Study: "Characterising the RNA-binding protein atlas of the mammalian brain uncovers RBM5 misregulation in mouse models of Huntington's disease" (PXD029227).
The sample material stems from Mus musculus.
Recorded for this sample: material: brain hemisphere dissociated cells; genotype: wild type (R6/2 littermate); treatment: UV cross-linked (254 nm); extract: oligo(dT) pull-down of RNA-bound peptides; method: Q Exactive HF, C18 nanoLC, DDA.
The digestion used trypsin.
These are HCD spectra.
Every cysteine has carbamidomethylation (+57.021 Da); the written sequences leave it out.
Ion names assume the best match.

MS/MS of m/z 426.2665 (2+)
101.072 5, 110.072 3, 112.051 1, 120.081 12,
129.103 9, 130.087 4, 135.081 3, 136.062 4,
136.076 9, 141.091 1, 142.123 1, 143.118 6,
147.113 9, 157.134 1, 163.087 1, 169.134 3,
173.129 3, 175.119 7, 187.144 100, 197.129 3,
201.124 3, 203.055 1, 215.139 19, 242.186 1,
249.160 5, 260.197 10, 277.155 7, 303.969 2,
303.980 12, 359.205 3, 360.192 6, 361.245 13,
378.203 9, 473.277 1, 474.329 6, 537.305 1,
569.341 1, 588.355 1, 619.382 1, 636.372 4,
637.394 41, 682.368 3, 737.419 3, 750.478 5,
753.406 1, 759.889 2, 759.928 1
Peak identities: 129.10: y1-H2O, 130.09: y1-NH3, 136.08: imm(Y), 147.11: y1, 187.14: a2, 197.13: b2-H2O, 215.14: b2, 242.19: y2-H2O, 249.16: int(LY-CO), 260.20: y2, 277.16: int(LY), 360.19: b3-H2O, 361.25: y3, 378.20: b3, 473.28: b4-H2O, 474.33: y4, 619.38: y5-H2O, 637.39: y5, 750.48: y6
Match: TLYLTLK (0.99)
Elemental formula: C41H70N8O11
Calculated monoisotopic mass: 850.5164 Da
Matched intensity: 74%
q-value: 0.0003
From protein: Transformation/transcription domain-associated protein (Trrap, Q80YV3)
Position in protein: 1959-1965
Species: Mus musculus
Measured neutral mass: 850.518 Da